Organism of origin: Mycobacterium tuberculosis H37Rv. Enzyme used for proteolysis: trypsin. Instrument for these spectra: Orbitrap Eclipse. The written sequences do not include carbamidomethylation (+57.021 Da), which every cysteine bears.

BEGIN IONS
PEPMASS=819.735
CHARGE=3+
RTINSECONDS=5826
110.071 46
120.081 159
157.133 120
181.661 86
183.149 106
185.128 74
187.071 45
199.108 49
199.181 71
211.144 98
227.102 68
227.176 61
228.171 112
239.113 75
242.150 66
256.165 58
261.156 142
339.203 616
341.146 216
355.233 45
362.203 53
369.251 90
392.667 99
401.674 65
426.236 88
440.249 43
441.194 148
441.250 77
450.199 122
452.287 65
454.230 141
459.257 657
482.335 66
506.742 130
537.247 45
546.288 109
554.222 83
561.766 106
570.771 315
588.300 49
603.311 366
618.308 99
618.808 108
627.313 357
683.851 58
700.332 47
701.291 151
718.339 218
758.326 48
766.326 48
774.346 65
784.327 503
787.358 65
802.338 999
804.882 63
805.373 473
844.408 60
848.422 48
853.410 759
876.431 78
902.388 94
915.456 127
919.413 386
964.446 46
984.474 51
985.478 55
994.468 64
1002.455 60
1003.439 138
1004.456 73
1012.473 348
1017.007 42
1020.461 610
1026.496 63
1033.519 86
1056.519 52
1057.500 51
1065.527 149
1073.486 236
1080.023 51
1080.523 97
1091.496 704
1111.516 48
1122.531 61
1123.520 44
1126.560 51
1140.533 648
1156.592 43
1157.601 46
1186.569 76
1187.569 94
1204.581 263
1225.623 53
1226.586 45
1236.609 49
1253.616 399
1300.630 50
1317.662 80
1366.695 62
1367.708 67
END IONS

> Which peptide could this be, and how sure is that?
HTGEEFTPLQLLATNSDGSPTGGK, 99%

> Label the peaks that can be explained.
261.156  y3
362.203  y4
459.257  y5
546.288  y6
603.311  y7
718.339  y8
805.373  y9
919.413  y10
1020.461  y11
1091.496  y12
1204.581  y13
1317.662  y14
1017.007  y20++
239.113  b2
554.222  b5
701.291  b6
802.338  b7
401.674  b7++
450.199  b8++
1012.473  b9
506.742  b9++
1140.533  b10
570.771  b10++
1253.616  b11
627.313  b11++
1366.695  b12
683.851  b12++
441.250  y5-H2O
700.332  y8-H2O
787.358  y9-H2O
902.388  y10-NH3
1002.455  y11-H2O
1003.439  y11-NH3
1073.486  y12-H2O
537.247  y12-H2O++
1186.569  y13-H2O
1300.630  y14-NH3
784.327  b7-H2O
392.667  b7-H2O++
441.194  b8-H2O++
994.468  b9-H2O
1122.531  b10-H2O
561.766  b10-H2O++
618.308  b11-H2O++
774.346  a7
984.474  a9
1225.623  a11
157.133  internal LA-CO
183.149  internal PL-CO
185.128  internal LA
187.071  internal GE
199.108  internal TP
199.181  internal LL-CO
211.144  internal PL
227.176  internal LL
242.150  internal LQ
339.203  internal PLQ
355.233  internal LQL
440.249  internal TPLQ
452.287  internal PLQL
110.071  imm H
120.081  imm F
618.808  b11-H2O++ isotope
985.478  a9 isotope
1187.569  y13-H2O isotope
1367.708  b12 isotope

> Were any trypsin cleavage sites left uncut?
None present.

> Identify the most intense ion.
The ion at m/z 802.338 is b7, corresponding to the first 7 residues (HTGEEFT), charge 1+.

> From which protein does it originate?
Multifunctional 2-oxoglutarate metabolism enzyme (kgd, P9WIS5), residues 923 to 946.

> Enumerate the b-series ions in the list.
b2, b5, b6, b7, b8, b9, b10, b11 and b12.